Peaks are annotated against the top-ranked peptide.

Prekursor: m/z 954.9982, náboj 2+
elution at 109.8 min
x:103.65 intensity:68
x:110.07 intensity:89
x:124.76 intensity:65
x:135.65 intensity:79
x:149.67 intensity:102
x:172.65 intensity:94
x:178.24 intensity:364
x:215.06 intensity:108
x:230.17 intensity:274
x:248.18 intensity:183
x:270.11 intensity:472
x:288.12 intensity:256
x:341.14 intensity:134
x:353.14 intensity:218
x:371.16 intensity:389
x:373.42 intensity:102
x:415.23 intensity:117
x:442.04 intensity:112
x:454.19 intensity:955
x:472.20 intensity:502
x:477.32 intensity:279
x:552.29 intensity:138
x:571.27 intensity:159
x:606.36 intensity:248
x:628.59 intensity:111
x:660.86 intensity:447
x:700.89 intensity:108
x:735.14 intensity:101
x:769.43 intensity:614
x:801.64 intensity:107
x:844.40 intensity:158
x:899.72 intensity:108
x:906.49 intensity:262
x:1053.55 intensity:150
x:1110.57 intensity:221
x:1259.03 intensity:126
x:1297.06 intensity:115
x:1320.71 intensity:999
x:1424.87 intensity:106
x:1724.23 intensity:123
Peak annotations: 477.32 -> y2; 606.36 -> y3; 769.43 -> y4; 906.49 -> y5; 1053.55 -> y6; 1110.57 -> y7; 1320.71 -> y9; 660.86 -> y9++; 288.12 -> b3; 270.11 -> b3-H2O; 371.16 -> b4-H2O; 472.20 -> b5-H2O; 571.27 -> b6-H2O; 415.23 -> internal-PLGF; 552.29 -> internal-PLGFH; 110.07 -> Imm-H; 230.17 -> tag ion
Top hit: [+42.0106]-ASSTTVPLGFHYETK[+229.1629], very strong
Formula: C84[13C]4H134N19[15N]O27
Precursor error: -0.7 ppm
Intensity explained: 60%
Cleavages seen: 8 of 14
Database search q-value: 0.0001
From protein: Bcl-2 Bcl-2 homology region 1-3 domain-containing protein (BCL2L13, A0ABI7YY40)
Taxon: Felis catus
Neutral mass: 1907.982 Da
Stretches of unproven order: A1-S3, T4-V6, P7-L8, T14-K15

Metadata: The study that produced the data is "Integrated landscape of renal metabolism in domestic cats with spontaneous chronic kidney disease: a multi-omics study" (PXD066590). Sampled organism(s): Felis catus. Experimental condition: material: kidney cortex. Enzyme: trypsin. Analysis was carried out on Orbitrap Fusion Lumos.